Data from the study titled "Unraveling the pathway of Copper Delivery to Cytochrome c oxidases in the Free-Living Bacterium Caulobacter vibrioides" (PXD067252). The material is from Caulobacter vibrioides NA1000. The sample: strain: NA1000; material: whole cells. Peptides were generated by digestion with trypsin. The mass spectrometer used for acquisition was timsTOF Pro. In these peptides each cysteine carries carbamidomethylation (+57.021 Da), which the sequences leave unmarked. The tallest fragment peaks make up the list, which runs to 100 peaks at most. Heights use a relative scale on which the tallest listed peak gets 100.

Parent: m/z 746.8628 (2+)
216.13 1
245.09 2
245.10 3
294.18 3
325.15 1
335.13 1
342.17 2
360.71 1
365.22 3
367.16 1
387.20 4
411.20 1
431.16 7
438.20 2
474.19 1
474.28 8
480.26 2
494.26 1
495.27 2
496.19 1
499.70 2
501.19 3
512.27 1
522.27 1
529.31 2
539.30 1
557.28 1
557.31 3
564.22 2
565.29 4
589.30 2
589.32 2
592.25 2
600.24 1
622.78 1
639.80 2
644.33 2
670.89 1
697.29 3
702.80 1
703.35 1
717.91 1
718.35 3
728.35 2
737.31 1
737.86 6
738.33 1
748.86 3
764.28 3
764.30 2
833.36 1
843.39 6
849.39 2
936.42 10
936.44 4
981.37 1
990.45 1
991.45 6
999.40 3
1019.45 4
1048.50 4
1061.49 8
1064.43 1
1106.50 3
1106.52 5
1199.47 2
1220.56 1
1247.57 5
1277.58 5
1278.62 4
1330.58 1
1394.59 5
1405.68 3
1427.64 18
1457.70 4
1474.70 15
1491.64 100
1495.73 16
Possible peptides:
* SKGNGLSMEDWLR (99%)
Elemental formula: C63H101N19O21S
Precursor error: -2.0 ppm
Intensity explained: 20%
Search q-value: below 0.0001
Organism: Caulobacter vibrioides
Precursor neutral mass: 1491.711 Da
Peak identities: y3 at 474.28, y4 at 589.30, y5 at 718.35, y6 at 849.39, y7 at 936.42, y9 at 1106.52, y10 at 1220.56, y11 at 1277.58, y12 at 1405.68, y12(2+) at 703.35, b2 at 216.13, b4 at 387.20, b6 at 557.31, b7 at 644.33, b10 at 1019.45, b6-H2O at 539.30, a10 at 991.45, parent-H2O(2+) at 737.86